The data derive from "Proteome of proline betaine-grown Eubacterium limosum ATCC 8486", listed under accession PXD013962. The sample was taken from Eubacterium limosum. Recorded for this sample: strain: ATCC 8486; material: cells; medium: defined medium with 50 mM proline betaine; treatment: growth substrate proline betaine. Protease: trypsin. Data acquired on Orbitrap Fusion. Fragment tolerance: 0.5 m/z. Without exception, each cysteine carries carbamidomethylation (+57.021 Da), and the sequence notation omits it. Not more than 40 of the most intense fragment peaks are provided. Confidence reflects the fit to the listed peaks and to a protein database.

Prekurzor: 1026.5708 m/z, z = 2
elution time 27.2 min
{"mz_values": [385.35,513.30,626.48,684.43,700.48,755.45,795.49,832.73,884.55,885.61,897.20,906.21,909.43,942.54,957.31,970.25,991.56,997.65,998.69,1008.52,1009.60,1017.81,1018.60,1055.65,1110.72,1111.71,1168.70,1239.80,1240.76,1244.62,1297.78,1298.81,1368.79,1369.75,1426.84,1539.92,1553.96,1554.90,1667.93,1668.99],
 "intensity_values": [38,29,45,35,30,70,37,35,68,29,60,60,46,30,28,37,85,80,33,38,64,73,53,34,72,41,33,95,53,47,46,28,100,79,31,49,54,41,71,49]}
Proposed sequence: LKEQGKEELLEEIQPLR
Chance of being right: 99%
Mods: none | Chemical formula: C90H154N24O30 | Mass error: +0.4 ppm | Share of listed intensity explained: 76% | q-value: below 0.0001 | Measured neutral mass: 2051.127 Da | Order not shown by the fragments: E3-Q4, G5-K6, P15-R17
Annotated peaks: 385.35: y3, 513.30: y4, 626.48: y5, 755.45: y6, 884.55: y7, 997.65: y8, 1110.72: y9, 1239.80: y10, 1368.79: y11, 1553.96: y13, 906.21: y15++, 970.25: y16++, 684.43: b6, 942.54: b8, 1055.65: b9, 1168.70: b10, 1297.78: b11, 1426.84: b12, 1539.92: b13, 1667.93: b14, 795.49: b7-H2O, 1017.81: precursor-H2O++, 885.61: y7 isotope, 998.69: y8 isotope, 1111.71: y9 isotope, 1240.76: y10 isotope, 1298.81: b11 isotope, 1369.75: y11 isotope, 1554.90: y13 isotope, 1668.99: b14 isotope